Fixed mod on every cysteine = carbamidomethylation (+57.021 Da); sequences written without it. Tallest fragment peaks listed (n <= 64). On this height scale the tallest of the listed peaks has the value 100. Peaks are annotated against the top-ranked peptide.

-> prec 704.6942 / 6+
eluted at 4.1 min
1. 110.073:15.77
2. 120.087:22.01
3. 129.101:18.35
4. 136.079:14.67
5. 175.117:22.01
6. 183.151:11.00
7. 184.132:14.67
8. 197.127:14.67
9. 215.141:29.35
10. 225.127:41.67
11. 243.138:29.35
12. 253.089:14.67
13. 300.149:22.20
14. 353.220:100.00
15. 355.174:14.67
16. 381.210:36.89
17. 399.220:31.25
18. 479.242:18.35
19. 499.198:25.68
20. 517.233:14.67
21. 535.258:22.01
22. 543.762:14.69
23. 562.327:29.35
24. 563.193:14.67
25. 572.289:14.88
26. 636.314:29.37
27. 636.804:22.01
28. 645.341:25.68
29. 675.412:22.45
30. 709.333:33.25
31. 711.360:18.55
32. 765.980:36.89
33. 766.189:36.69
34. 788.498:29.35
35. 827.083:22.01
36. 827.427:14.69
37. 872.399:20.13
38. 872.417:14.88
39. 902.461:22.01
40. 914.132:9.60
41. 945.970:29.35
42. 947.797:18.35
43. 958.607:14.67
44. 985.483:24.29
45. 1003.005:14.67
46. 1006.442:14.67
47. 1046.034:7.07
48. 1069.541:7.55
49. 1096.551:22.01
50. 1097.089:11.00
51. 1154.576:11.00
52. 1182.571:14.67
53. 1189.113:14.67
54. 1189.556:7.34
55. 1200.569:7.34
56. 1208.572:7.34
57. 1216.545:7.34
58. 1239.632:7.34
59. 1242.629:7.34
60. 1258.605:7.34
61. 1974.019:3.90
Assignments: y1 at 175.117, y4 at 562.327, y5 at 675.412, y6 at 788.498, y8 at 958.607, y14++ at 902.461, y15++ at 945.970, y17++ at 1046.034, y18++ at 1096.551, y20++ at 1189.113, y21++ at 1239.632, b2 at 243.138, b4 at 399.220, b2-H2O at 225.127, b4-H2O at 381.210, a2 at 215.141, internal-VM[Oxidation]HD at 499.198, internal-M[Oxidation]HDY at 563.193, internal-PIVM[Oxidation]HD at 709.333, imm H at 110.073, imm Y at 136.079
Sequence: ELGVPIVM[Oxidation]HDYLTGGFTANTSLSHYCRDNGLLLHIHR
Assignment confidence: 0.90
Elemental formula: C186H288N54O55S2 | Theoretical neutral mass: 4222.0841 Da | Precursor mass error: +8.9 ppm | Share of listed intensity explained: 40% | Bonds covered: 13 of 36 | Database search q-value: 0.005 | From protein: Ribulose bisphosphate carboxylase large chain (rbcL, O03042) | Species: Arabidopsis thaliana

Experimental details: Material from Arabidopsis thaliana was analysed. Proteolysis: trypsin. MS/MS acquired on TripleTOF 5600.